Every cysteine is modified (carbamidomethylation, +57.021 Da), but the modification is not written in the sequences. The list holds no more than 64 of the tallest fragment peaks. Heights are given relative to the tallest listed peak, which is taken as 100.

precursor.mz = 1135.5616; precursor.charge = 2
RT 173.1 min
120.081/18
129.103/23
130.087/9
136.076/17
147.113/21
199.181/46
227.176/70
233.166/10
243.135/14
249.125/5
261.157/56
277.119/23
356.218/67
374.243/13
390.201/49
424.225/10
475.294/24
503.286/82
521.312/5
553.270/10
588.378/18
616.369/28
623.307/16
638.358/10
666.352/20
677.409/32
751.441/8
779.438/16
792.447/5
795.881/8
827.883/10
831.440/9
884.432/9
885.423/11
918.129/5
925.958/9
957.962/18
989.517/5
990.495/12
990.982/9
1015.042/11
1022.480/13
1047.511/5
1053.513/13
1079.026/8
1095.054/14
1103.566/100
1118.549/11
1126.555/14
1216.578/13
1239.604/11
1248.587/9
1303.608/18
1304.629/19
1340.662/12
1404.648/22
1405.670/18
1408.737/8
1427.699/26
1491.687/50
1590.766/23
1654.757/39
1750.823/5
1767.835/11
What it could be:
1. ILEFLYSTSYNM[Oxidation]DRFINK 0.99
Mods: oxidation on M12; Elemental formula: C104H156N24O31S; Calculated mass: 2269.1089 Da; Precursor mass error: -0.1 ppm; Bond coverage: 16 of 17; Protein match: 11-beta-hydroxysteroid dehydrogenase 1 (HSD11B1, P28845); Taxon: Homo sapiens; Precursor neutral mass: 2269.109 Da
Ion assignments: 1103.566 (p-CH4SO 2+), 503.286 (b4), 227.176 (b2), 356.218 (b3), 261.157 (y2), 1491.687 (y12), 390.201 (internal LEF), 199.181 (a2), 1654.757 (y13), 677.409 (y5), 616.369 (b5), 1427.699 (y12-CH4SO), 475.294 (a4), 277.119 (internal EF), 129.103 (y1-H2O), 1590.766 (y13-CH4SO), 1404.648 (y11), 147.113 (y1), 588.378 (a5), 1303.608 (y10), 120.081 (F immonium), 957.962 (y15 2+), 136.076 (Y immonium), 779.438 (b6), 243.135 (internal LE), 1126.555 (p-H2O 2+), 1216.578 (y9), 1053.513 (y8), 374.243 (y3), 1022.480 (y16 2+), 1340.662 (y11-CH4SO), 1767.835 (y14), 827.883 (y13 2+), 424.225 (internal FLY), 553.270 (internal EFLY), 884.432 (y14 2+), 925.958 (y15-CH4SO 2+), 130.087 (y1-NH3), 1079.026 (y17 2+), 795.881 (y13-CH4SO 2+), 751.441 (a6), 521.312 (y4), 792.447 (y6), 249.125 (internal EF-CO), 989.517 (y8-CH4SO), 1750.823 (y14-NH3)

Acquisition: Derived from Homo sapiens. Cleavage enzyme: trypsin. The spectra were recorded with HCD fragmentation.